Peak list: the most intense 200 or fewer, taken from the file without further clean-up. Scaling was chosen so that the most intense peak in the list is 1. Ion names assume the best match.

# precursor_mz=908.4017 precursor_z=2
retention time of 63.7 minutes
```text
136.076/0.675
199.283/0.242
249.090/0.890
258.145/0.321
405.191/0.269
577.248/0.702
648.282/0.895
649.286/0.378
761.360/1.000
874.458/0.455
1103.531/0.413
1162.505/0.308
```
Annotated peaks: 405.19 (y3); 577.25 (y5); 648.28 (y6); 761.36 (y7); 874.46 (y8); 1103.53 (y10); 249.09 (b2); 258.15 (y2-H2O); 649.29 (b6-CH4SO); 136.08 (immonium Y)
Match: M(+15.99)TYSDVNDILAGDEEK, probability 90%
Theoretical neutral mass: 1814.7880 Da; Matched intensity: 92%; Bond coverage: 7 of 15; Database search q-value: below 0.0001; Protein: Ribonuclease R (rnr, A0A0H2ZNQ5); Location: 371-386; Protein's organism: Streptococcus pneumoniae; Order taken from the database: M1-T2, Y3-V6, N7-D8, G12-D13, E14-K16

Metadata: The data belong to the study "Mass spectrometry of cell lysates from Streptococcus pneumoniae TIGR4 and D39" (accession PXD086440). The study's record names Streptococcus pneumoniae TIGR4 and Streptococcus pneumoniae D39. Filtered lysates separated on Superdex 75 SEC; fractions 4-5 concentrated (10 kDa cutoff), run on 12% SDS-PAGE, Coomassie-stained bands excised and trypsin-digested; LC-MS/MS on Q Exactive HF. Experimental condition: strain: TIGR4; genotype: wild type; material: cell lysate; extract: size-exclusion fractions 4-5, >10 kDa, SDS-PAGE band. For digestion, trypsin was used. Measured on Q Exactive HF.